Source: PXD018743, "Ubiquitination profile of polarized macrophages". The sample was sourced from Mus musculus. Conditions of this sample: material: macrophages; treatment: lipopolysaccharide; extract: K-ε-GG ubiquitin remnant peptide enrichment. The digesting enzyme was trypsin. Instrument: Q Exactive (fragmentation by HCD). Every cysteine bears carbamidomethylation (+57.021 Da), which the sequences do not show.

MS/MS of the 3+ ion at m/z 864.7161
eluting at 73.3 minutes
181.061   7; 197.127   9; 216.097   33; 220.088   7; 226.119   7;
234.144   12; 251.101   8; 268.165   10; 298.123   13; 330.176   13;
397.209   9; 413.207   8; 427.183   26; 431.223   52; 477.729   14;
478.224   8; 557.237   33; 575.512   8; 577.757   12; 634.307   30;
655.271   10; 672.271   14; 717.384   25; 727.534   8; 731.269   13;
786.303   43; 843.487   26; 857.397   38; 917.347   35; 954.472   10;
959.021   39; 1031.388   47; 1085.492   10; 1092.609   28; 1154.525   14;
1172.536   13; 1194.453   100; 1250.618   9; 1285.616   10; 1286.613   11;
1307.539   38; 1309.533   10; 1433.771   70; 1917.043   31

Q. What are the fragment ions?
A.
y2 +SK: 234.144
y3 +Y: 397.209
y4 +C: 557.237
y5 +D: 672.271
y6 +N: 786.303
y7 +M: 917.347
y8 +N: 1031.388
y9 +Y: 1194.453
y10 +L: 1307.539
b2 +SK[GG]: 330.176
b3 +T: 431.223
b7: 857.397
b8^2 +P: 477.729
b9 +M: 1085.492
b11 +SL: 1285.616
b10-H2O^2: 577.757
b11-H2O^2: 634.307
int(PV): 197.127
int(YS): 251.101
int(PVDD): 427.183
int(PVDDPM): 655.271
b11 13C: 1286.613

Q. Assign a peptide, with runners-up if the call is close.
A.
* SK[GG]TPVDDPMSLLYNMNDCYSK [0.99]